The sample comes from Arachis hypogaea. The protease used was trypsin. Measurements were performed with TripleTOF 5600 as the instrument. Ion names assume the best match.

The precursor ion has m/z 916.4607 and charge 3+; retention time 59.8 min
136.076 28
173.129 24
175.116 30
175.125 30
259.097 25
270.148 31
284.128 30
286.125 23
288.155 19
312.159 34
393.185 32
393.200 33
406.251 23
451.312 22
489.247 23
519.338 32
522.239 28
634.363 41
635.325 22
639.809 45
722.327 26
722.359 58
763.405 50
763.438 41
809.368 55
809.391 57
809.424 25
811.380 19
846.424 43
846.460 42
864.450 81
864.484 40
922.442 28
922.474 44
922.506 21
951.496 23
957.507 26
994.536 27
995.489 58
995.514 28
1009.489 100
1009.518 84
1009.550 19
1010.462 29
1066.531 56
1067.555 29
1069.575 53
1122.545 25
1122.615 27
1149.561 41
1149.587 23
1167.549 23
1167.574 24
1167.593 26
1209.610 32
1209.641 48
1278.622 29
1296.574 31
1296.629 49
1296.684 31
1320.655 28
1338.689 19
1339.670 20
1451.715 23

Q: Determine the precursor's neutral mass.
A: 2746.360 Da, i.e. (m/z − 1.00728) × 3.

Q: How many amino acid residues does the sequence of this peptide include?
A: Its length is 22 residues.

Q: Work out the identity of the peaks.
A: 175.12 y1, 288.16 internal SLS, 393.19 y3, 406.25 b1, 519.34 b2, 522.24 y4, 634.36 b3, 635.33 y5, 722.36 y6, 763.41 b4, 809.39 y7, 846.46 b5-H2O, 864.45 b5, 922.47 y8, 995.51 b6, 1009.49 y9, 1066.53 b7, 1149.59 b8-H2O, 1167.59 b8, 1209.61 y11, 1278.62 b9-H2O, 1296.63 b9, 1320.66 y12-H2O, 1451.72 y13

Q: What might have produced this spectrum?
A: (+304.21)-TLDETMATEIESLSLSSLESMR
Confidence: 0.99

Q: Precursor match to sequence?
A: Theoretical m/z = 916.4593, thus error = +1.6 ppm.

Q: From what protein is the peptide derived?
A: VHS domain-containing protein (Ahy_B04g071339, A0A444ZKI5), residues 197 to 218; it is shared, with other genes numbering 1.